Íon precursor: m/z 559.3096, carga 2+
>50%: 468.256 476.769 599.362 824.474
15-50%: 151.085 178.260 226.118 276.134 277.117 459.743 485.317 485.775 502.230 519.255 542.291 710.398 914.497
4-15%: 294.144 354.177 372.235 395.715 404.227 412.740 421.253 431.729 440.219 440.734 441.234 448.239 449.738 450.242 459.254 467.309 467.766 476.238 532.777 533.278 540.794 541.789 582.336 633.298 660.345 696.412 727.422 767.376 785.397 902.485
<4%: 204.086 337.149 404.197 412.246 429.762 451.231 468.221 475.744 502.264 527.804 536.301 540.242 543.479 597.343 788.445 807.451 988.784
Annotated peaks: 599.362 b5 | 476.769 b8²⁺ | 468.256 b8-NH3²⁺ | 824.474 b7 | 519.255 y4 | 276.134 y2-H2O | 226.118 PQ internal | 502.230 y4-NH3 | 485.317 b4 | 277.117 y2-NH3 | 582.336 b5-NH3 | 404.227 b7-NH3²⁺ | 294.144 y2 | 467.766 b8-H2O²⁺ | 412.740 b7²⁺ | 467.309 b4-H2O | 633.298 y5 | 372.235 b3 | 354.177 PQQ internal | 696.412 b6 | 468.221 NPQQ internal | 807.451 b7-NH3
Best hit: RSKLNPQQF - 99%
Modified residues: none
Formula: C49H80N16O14
Monoisotopic mass: 1116.6040 Da
Precursor mass error: +0.6 ppm
Matched intensity: 63%
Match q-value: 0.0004
Source protein: Dolichyl-diphosphooligosaccharide--protein glycosyltransferase subunit STT3A (STT3A, P46977)

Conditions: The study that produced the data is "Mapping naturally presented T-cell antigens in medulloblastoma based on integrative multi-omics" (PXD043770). The sample was sourced from Homo sapiens. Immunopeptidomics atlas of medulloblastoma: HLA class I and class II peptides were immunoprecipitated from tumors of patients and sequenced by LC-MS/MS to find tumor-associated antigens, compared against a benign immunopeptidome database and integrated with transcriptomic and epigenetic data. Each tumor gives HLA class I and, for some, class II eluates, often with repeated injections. Conditions of this sample: material: brain tumor tissue; clinical group: medulloblastoma; extract: HLA class I immunoprecipitation (W6/32). Note that the peptides were measured with no protease digestion. These are CID spectra acquired on Orbitrap Fusion Lumos.